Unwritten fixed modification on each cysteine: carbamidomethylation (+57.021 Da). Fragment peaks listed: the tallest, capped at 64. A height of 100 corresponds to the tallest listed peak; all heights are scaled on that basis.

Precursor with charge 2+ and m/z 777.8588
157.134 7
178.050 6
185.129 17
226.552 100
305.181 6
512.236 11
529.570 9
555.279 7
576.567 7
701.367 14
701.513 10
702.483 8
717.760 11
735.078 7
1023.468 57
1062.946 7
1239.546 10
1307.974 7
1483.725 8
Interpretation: ALMSEPGNEAYSASK, 0.90
PTMs: none; Molecular formula: C65H103N17O25S; Error: -0.1 ppm; Explained intensity: 37%; Cleavages seen: 5 of 14; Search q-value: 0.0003; Protein match: NAD(P)-dependent dehydrogenase, short-chain alcohol dehydrogenase family (SAMN02745226_01813, A0A1M7TC34); Residues: 139-153; Species: Fervidobacterium gondwanense; Neutral mass: 1553.703 Da
Peak labels: a2 (157.13) | b2 (185.13) | y3 (305.18) | y10++ (512.24) | y5 (555.28) | y10 (1023.47) | y12 (1239.55)

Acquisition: The biological source of the sample is Fervidobacterium gondwanense DSM 13020. The sample: strain: DSM 13020; genome: CP126501. Digested with trypsin. The mass spectrometer used for acquisition was Orbitrap Exploris 480.